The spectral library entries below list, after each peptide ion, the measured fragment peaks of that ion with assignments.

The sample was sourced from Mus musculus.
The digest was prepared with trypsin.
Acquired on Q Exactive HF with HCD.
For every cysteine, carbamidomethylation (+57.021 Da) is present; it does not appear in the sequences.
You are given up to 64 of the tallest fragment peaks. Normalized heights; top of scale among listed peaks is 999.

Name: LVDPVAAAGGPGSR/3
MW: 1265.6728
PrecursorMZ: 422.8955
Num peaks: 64
120.081 999
127.086 54
129.102 457
130.086 282
136.075 992
145.096 66
147.112 390
153.102 87
156.076 68
158.092 66 y_1-NH3
159.112 71
169.133 405
171.112 85
175.118 251 y_1
185.164 181 a_2
197.128 152
208.616 167 y_4++
209.139 49
213.086 63
213.160 55 b_2
217.136 165
222.478 77
233.164 296
235.143 280
240.133 81
245.129 34
247.107 98
258.143 85
261.155 59
263.138 173
268.165 120 int PVA
283.137 105 int AGGP
310.175 421 b_3-H2O
312.154 91 int VDP
319.169 114 y_3
339.201 55 int PVAA
345.175 90
377.122 54
383.193 103 int DPVA
399.199 82 y_4-NH3
409.243 113
413.211 126 y_10-NH3++
414.201 61
416.224 147 y_4
456.224 51 y_5-NH3
469.202 76
473.247 106 y_5
497.197 54
505.232 151
508.238 57
509.113 67
523.244 203
530.266 409 y_6
563.271 34
572.305 186
577.261 68
583.281 97
595.345 95 b_6
599.292 59
601.303 199 y_7
666.373 67 b_7
672.341 94 y_8
743.375 112 y_9
821.474 54
How sure: 99%